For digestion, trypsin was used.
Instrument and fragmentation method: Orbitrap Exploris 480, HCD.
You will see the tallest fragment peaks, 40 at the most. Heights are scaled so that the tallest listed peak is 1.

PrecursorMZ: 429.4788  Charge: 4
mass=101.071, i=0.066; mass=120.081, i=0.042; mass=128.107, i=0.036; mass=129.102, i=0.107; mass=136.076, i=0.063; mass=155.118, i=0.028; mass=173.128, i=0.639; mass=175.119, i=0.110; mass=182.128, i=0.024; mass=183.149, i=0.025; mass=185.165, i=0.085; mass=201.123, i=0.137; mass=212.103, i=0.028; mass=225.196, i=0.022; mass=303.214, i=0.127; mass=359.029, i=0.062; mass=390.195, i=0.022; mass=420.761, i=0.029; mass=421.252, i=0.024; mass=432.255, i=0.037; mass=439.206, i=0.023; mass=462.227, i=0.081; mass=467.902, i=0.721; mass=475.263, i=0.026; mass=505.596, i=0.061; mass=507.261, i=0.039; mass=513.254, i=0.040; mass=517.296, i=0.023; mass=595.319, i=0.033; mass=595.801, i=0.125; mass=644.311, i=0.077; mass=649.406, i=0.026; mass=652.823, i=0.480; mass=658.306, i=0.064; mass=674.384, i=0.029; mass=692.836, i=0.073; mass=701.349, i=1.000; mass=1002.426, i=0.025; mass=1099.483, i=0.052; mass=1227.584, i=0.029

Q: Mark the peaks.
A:
* 175.119 = y1
* 303.214 = y2
* 432.255 = y3
* 595.319 = y4
* 595.801 = y8^2+
* 652.823 = y9^2+
* 701.349 = y10^2+
* 467.902 = y10^3+
* 505.596 = y11^3+
* 201.123 = b2
* 644.311 = y9-NH3^2+
* 692.836 = y10-NH3^2+
* 173.128 = a2
* 212.103 = PN internal
* 120.081 = F immonium
* 136.076 = Y immonium

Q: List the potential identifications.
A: TVLPNYREFYEKR
How sure: 99%